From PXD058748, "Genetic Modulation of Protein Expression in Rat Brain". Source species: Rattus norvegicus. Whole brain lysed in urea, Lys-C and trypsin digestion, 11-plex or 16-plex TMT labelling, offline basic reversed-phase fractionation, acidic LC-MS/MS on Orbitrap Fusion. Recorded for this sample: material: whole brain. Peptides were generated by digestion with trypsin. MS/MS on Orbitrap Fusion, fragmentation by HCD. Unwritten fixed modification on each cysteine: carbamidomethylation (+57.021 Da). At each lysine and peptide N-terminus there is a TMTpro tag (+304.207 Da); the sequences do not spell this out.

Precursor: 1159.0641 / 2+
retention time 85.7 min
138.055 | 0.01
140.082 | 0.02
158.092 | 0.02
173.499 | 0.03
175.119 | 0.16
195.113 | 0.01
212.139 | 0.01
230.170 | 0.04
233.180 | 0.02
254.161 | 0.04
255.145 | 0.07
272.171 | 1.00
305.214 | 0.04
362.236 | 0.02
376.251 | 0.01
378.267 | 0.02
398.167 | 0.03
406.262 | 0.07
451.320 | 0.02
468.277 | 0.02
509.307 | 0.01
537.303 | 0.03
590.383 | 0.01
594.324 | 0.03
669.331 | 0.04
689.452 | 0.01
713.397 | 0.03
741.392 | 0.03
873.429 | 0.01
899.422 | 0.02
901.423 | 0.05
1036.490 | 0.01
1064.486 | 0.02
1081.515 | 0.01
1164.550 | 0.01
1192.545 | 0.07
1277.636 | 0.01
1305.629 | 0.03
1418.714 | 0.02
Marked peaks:
* 175.119 = y1 +R
* 272.171 = y2 +P
* 669.331 = y6
* 899.422 = y8 +TE
* 406.262 = b1 +T
* 537.303 = b2 +M
* 594.324 = b3 +G
* 741.392 = b4 +F
* 901.423 = b5 +C
* 1064.486 = b6 +Y
* 1192.545 = b7 +Q
* 1305.629 = b8 +I
* 1418.714 = b9 +L
* 158.092 = y1-NH3
* 254.161 = y2-H2O
* 255.145 = y2-NH3
* 378.267 = a1
* 509.307 = a2
* 713.397 = a4
* 873.429 = a5
* 1036.490 = a6
* 1164.550 = a7
* 1277.636 = a8
* 398.167 = internal PNAD
* 305.214 = cleaved tag
Putative peptide: TMGFCYQILTEPNADPR 99%
Calculated mass: 2316.1203 Da | Backbone bonds with an ion: 12 of 16